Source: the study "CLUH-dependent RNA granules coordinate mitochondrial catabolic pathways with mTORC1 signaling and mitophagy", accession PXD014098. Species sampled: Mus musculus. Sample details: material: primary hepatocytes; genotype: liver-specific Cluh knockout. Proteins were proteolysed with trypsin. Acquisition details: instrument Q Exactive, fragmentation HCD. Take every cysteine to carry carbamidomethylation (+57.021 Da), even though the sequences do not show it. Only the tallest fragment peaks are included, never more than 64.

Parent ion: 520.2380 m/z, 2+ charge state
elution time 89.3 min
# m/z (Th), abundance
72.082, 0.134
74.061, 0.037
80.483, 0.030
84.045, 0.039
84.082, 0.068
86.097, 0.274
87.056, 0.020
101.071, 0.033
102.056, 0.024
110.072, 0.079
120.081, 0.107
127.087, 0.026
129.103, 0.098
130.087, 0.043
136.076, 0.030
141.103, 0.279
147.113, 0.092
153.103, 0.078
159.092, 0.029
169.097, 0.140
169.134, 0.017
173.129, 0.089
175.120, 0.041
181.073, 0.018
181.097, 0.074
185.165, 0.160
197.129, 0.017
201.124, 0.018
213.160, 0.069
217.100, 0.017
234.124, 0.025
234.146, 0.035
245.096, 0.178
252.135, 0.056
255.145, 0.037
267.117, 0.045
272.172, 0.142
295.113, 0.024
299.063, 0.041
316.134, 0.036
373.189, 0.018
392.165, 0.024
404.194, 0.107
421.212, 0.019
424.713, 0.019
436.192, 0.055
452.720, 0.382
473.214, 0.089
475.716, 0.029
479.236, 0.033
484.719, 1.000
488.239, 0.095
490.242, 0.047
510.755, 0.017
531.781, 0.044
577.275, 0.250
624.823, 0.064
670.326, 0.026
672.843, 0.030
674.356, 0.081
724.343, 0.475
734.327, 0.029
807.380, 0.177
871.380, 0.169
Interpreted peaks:
175.120: y1 +R
272.172: y2 +P
490.242: y3 +W(+31.99)
577.275: y4 +S
724.343: y5 +F
871.380: y6 +M(+15.99)
436.192: y6²⁺
484.719: y7²⁺ +P
169.097: b2 +AP
316.134: b3 +M(+15.99)
255.145: y2-NH3
473.214: y3-NH3
807.380: y6-CH4SO
404.194: y6-CH4SO²⁺
452.720: y7-CH4SO²⁺
475.716: y7-H2O²⁺
252.135: b3-CH4SO
141.103: a2
488.239: parent-CH4SO²⁺
217.100: internal PM(+15.99)-CO
245.096: internal PM(+15.99)
267.117: internal M(+15.99)F-CO
295.113: internal M(+15.99)F
392.165: internal PM(+15.99)F
120.081: Imm-F
159.092: Imm-W
Putative IDs: {"APM(+15.99)FSW(+31.99)PR": "90%"}
PTMs: oxidation on M3 and dioxidation on W6; Chemical formula: C47H66N12O13S; Backbone bonds with an ion: 7 of 7; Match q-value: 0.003; Taxon: Mus musculus; Measured neutral mass: 1038.461 Da; Stretches of unproven order: none